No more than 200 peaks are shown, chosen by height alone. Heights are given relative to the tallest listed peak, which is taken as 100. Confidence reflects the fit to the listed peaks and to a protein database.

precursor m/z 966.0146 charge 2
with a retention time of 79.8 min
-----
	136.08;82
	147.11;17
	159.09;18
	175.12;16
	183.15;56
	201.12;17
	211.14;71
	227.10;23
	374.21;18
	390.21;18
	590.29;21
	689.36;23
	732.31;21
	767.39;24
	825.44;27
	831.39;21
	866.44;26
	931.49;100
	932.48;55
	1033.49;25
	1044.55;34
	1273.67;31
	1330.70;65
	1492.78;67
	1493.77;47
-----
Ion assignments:
136.08 → Imm-Y
175.12 → y1
183.15 → internal PL-CO
201.12 → a2
211.14 → internal PL
374.21 → internal PLY
390.21 → y3
590.29 → y5
689.36 → y6
931.49 → y8
1044.55 → y9
1492.78 → y13
Candidate: EVPLYGDLLELVAETNR
Conf.: strong
Close rivals: none
Elemental formula: C86H139N21O29 | Calculated monoisotopic mass: 1930.0048 Da | Precursor mass error: +5.1 ppm | Explained intensity: 57% | Backbone bonds with an ion: 7 of 16 | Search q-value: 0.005 | Precursor neutral mass: 1930.015 Da | Order taken from the database: E1-L4, Y5-L8, E10-L11, A13-E14, T15-N16

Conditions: Enzymatic digestion was performed using trypsin. Instrument: Q Exactive HF; fragmentation: HCD.